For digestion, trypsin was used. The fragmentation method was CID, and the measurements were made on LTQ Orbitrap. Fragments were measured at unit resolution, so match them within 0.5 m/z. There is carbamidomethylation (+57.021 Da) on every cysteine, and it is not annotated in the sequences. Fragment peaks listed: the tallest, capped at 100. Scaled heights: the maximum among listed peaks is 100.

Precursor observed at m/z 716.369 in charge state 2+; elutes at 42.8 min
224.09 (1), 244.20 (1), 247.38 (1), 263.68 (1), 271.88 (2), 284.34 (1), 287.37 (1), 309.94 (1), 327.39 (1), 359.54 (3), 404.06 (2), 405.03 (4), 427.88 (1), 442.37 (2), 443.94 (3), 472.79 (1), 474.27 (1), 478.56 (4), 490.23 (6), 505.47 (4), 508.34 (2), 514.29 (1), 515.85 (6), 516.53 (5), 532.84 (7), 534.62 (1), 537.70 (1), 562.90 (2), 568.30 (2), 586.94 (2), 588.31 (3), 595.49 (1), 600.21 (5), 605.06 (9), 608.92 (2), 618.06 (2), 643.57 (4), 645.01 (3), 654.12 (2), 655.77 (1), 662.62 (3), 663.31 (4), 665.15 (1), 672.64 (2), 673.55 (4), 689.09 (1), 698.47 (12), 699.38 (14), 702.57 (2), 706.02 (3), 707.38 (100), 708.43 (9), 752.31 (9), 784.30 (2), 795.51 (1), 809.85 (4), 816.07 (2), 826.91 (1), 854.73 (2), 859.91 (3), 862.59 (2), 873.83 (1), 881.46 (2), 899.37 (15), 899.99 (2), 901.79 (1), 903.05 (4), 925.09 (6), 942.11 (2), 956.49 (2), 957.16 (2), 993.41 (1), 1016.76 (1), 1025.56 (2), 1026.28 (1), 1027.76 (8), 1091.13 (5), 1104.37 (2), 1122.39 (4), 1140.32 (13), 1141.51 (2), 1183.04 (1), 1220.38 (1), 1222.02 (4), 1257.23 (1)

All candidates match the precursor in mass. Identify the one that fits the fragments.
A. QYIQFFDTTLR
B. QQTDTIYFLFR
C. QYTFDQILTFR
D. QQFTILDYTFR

Best fit: A
A count of matched b and y ions gives 12 for A, 4 for B, 2 for C and 6 for D.

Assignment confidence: secure, 99%
Annotation:
- b3, 405.03
- y4, 490.23
- y5-NH3, 588.31
- y5, 605.06
- b5-NH3, 663.31
- p-H2O 2+, 707.38
- y6, 752.31
- y7-H2O, 881.46
- y7, 899.37
- b7, 942.11
- y9-H2O, 1122.39
- y9, 1140.32
- y9 isotope, 1141.51